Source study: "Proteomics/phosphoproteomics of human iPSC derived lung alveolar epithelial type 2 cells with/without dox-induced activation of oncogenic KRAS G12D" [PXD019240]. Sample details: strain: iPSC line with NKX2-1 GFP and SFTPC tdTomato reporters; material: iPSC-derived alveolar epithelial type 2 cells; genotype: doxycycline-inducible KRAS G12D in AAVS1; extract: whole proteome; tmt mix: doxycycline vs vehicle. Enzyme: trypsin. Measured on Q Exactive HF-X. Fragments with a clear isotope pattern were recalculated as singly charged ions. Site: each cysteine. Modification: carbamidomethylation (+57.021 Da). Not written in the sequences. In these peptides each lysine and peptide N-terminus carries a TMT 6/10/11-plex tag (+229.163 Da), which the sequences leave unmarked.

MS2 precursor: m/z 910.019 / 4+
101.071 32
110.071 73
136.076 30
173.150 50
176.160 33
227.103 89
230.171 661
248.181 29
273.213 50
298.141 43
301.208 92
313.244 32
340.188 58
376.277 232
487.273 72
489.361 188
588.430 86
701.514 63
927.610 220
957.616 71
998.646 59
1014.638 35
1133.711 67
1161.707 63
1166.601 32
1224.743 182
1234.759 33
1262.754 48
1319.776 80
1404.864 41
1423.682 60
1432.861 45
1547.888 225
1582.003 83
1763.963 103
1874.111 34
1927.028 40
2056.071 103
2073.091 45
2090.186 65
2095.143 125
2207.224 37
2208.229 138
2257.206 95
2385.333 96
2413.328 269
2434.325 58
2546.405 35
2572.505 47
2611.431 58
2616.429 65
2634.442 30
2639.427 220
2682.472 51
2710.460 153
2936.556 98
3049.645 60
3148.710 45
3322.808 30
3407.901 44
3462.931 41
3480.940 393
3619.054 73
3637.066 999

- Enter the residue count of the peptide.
  Residues: 25.

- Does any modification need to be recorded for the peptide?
  No, none to report.

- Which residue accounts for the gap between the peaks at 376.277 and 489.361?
  The spacing comes out at 113.084. That corresponds to leucine or isoleucine (L/I), residue mass 113.084.

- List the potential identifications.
  AGEIKGFTGIDSEYEKPEAPELVLK
How sure: 99%

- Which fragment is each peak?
  136.08: Imm-Y; 227.10: internal PE; 230.17: whole tag; 273.21: a1; 298.14: internal PEA; 301.21: b1; 340.19: internal PEL; 376.28: y1; 487.27: b3; 489.36: y2; 588.43: y3; 701.51: y4; 927.61: y6; 957.62: b5; 998.65: y7; 1014.64: b6; 1133.71: a7; 1161.71: b7; 1224.74: y9; 1234.76: a8; 1262.75: b8; 1319.78: b9; 1404.86: a10; 1432.86: b10; 1547.89: b11; 1582.00: y10; 1763.96: b13; 1874.11: y12; 1927.03: b14; 2056.07: b15; 2090.19: y14; 2385.33: a16; 2413.33: b16; 2611.43: a18; 2639.43: b18; 2682.47: a19; 2710.46: b19; 2936.56: b21; 3049.65: b22; 3148.71: b23; 3637.07: precursor

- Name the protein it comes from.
  Bifunctional 3'-phosphoadenosine 5'-phosphosulfate synthase 1 (PAPSS1, O43252), residues 179 to 203.

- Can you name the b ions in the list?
  b1, b3, b5, b6, b7, b8, b9, b10, b11, b13, b14, b15, b16, b18, b19, b21, b22 and b23.

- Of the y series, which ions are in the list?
  y1, y2, y3, y4, y6, y7, y9, y10, y12 and y14.

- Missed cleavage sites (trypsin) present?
  Missed cleavage count: 1; located after K5.